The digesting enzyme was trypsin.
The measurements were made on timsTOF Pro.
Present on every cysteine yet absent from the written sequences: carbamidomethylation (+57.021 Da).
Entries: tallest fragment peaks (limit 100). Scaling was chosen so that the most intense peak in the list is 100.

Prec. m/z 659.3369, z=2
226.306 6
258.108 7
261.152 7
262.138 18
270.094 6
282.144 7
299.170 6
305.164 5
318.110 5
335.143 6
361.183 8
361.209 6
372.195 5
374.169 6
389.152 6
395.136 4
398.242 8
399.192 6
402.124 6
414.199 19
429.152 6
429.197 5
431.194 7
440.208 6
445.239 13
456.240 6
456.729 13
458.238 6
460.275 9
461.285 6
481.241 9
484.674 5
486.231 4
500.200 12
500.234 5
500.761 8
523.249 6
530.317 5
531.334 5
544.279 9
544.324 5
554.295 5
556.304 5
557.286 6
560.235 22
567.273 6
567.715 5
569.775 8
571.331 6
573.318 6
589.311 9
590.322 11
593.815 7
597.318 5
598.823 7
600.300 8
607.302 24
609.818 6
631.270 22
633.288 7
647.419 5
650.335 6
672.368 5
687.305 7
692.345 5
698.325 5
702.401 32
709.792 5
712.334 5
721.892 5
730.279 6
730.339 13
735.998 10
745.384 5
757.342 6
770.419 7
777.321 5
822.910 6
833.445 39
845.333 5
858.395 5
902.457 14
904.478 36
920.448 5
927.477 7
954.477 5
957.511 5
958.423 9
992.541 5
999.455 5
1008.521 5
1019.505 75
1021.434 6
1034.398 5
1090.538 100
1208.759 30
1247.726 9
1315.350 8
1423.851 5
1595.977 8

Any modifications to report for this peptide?
No reportable modification.

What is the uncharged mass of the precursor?
1316.659 Da, which is the difference m/z − 1.00728 multiplied by 2.

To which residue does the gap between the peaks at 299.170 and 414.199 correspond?
Observed difference: 115.029. Matching residue: aspartate (D). Residue mass: 115.027.

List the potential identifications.
1) NLADAMLEVVDK | 99%

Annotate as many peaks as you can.
258.108 -> internal ADA; 262.138 -> y2; 282.144 -> b3-NH3; 299.170 -> b3; 318.110 -> internal DAM; 361.209 -> y3; 414.199 -> b4; 431.194 -> internal DAML; 460.275 -> y4; 589.311 -> y5; 650.335 -> prec-H2O++; 702.401 -> y6; 712.334 -> b7-NH3; 833.445 -> y7; 858.395 -> b8; 904.478 -> y8; 1019.505 -> y9; 1090.538 -> y10